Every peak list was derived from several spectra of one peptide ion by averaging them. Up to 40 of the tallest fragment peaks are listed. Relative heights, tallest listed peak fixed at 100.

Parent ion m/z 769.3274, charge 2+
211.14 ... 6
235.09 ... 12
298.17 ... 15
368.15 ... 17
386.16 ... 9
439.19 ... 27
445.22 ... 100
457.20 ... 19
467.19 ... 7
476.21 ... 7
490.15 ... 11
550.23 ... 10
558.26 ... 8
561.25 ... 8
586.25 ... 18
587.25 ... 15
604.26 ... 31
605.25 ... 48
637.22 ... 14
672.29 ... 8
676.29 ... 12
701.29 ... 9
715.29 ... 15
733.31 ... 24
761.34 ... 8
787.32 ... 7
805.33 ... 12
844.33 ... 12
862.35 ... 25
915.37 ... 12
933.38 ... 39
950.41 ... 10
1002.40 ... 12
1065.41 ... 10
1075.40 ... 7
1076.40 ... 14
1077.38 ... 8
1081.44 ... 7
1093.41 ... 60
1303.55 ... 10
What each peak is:
  211.14 internal-PI
  235.09 y2+
  298.17 internal-PIS
  368.15 b3-H2O+
  386.16 b3+
  439.19 b4-H2O+
  445.22 y4+
  457.20 b4+
  476.21 internal-QAFE
  490.15 internal-EEAC[Carbamidomethyl]
  586.25 b5-H2O+
  604.26 b5+
  605.25 y5+
  676.29 y6+
  715.29 b6-H2O+
  733.31 b6+
  787.32 y7-H2O+
  805.33 y7+
  844.33 b7-H2O+
  862.35 b7+
  915.37 b8-H2O+
  933.38 b8+
  1065.41 a9+
  1075.40 b9-H2O+
  1081.44 y9+
  1093.41 b9+
  1303.55 b11+
Best candidate: EQQAFEEAC[Carbamidomethyl]PISE
Match probability: 0.99
PTMs: carbamidomethylation on C9; Calculated mass: 1536.6402 Da; Order not fixed by the main ion series: E1-Q3, P10-I11, S12-E13

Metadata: The sample was prepared from Zea mays. Precursors were fragmented using CID.